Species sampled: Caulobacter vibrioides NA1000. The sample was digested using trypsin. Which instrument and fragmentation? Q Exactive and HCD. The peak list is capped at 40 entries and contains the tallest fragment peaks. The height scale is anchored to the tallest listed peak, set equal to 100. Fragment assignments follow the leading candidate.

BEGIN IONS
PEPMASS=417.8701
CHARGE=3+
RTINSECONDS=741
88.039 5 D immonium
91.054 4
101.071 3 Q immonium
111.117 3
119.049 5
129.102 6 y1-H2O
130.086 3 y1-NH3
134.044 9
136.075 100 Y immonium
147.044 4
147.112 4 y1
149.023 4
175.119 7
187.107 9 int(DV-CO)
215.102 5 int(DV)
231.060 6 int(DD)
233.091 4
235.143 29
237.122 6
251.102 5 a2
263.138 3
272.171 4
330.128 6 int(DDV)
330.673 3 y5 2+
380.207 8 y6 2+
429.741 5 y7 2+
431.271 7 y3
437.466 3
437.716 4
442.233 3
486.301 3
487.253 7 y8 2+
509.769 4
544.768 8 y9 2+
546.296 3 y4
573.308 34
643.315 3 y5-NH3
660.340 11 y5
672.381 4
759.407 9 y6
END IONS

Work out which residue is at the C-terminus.
K (lysine).

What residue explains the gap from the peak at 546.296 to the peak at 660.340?
A difference of 114.044 is observed; it matches asparagine (N), residue mass 114.043.

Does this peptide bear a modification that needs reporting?
No, none.

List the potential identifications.
1. YDDVVNDQRK, probability 99%

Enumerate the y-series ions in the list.
y1, y3, y4, y5, y6, y7, y8 and y9.

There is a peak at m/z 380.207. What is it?
m/z 380.207 = y6 2+; the last 6 residues (VNDQRK), charge 2+.

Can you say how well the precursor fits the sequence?
The theoretical m/z is 417.8703, which gives an error of -0.5 ppm.

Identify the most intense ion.
Assignment for m/z 136.075: Y immonium, i.e. the immonium ion of tyrosine.